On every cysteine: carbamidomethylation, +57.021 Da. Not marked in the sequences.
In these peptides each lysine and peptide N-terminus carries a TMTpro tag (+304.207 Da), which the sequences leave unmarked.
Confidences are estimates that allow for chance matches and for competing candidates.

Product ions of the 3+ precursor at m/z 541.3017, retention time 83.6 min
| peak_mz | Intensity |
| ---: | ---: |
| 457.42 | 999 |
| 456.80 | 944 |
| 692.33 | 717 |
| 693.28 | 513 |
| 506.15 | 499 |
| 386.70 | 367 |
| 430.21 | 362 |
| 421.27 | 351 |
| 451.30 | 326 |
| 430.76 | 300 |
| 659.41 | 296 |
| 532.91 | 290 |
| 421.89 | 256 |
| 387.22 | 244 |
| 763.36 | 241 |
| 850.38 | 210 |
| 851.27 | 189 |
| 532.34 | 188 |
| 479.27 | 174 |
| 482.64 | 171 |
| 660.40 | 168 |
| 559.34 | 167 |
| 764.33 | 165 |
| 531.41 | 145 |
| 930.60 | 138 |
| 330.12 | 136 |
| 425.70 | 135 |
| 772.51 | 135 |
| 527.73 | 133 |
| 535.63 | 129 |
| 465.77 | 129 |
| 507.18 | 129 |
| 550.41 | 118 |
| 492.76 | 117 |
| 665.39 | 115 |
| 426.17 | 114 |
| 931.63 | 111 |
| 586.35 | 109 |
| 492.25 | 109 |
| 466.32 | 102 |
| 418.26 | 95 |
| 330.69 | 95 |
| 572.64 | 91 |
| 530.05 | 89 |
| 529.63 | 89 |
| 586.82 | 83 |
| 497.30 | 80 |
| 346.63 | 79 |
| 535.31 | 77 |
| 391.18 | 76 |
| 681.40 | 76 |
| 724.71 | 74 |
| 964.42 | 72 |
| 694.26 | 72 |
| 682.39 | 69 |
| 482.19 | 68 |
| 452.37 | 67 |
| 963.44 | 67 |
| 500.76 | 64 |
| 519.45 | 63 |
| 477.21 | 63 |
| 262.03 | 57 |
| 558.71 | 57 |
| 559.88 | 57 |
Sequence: IIQLSAWDESR
Assignment confidence: 99%
Precursor error: +2.3 ppm | Backbone bonds with an ion: 9 of 10 | Protein match: 4-carboxymuconolactone decarboxylase domain/alkylhydroperoxidase AhpD family core domain protein (KY5_4927c, A0A291QET6) | Location: 89-99 | Organism: Streptomyces formicae | Neutral mass: 1620.883 Da
Fragment matches: {"b6-H2O^2": 456.80, "y5": 692.33, "y4": 506.15, "b5^2": 430.21, "b5-H2O^2": 421.27, "b3": 659.41, "y6": 763.36, "y7": 850.38, "b3 13C": 660.40, "b2": 531.41, "b6": 930.60, "y7^2": 425.70, "b4": 772.51, "prec-H2O^3": 535.63, "b6^2": 465.77, "y4 13C": 507.18, "b1": 418.26, "y5^2": 346.63, "y3": 391.18, "y8^2": 482.19, "y8": 963.44, "y2": 262.03}

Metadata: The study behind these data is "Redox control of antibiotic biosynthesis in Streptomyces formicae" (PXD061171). The specimen is from Streptomyces formicae. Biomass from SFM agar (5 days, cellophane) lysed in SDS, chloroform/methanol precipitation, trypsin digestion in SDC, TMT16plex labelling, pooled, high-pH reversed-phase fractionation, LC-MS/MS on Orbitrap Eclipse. The protease used was trypsin. Fragmentation was carried out by CID, with Orbitrap Eclipse as the instrument. Fragments were measured at unit resolution, so match them within 0.5 m/z.